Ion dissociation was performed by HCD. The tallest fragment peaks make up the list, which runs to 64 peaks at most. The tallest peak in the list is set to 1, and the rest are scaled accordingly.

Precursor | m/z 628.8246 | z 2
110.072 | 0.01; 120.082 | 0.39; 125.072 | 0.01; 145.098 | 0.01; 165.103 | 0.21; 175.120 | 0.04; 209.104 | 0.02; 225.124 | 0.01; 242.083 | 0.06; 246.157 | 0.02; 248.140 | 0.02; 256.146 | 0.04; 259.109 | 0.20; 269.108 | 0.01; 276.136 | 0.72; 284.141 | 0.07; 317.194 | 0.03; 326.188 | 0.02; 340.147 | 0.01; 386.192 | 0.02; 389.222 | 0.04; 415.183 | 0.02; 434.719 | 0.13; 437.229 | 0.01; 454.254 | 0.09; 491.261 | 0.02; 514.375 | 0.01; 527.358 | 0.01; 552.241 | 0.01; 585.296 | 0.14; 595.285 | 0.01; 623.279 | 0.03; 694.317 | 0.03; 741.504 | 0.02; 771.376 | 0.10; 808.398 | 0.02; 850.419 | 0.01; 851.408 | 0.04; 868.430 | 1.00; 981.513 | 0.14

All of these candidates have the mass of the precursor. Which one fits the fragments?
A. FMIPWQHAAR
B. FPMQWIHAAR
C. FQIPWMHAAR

Choose C, FQIPWMHAAR. b and y ions matched in the spectrum: 4 for A, 4 for B and 13 for C.

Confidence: confident, 99%
Annotated peaks:
* 175.120 = y1
* 246.157 = y2
* 317.194 = y3
* 454.254 = y4
* 585.296 = y5
* 771.376 = y6
* 386.192 = y6++
* 868.430 = y7
* 434.719 = y7++
* 981.513 = y8
* 491.261 = y8++
* 276.136 = b2
* 389.222 = b3
* 437.229 = y4-NH3
* 851.408 = y7-NH3
* 259.109 = b2-NH3
* 248.140 = a2
* 209.104 = internal HA
* 256.146 = internal PW-CO
* 269.108 = internal MH
* 284.141 = internal PW
* 340.147 = internal MHA
* 415.183 = internal PWM
* 552.241 = internal PWMH
* 623.279 = internal PWMHA
* 694.317 = internal PWMHAA
* 110.072 = imm. H
* 120.082 = imm. F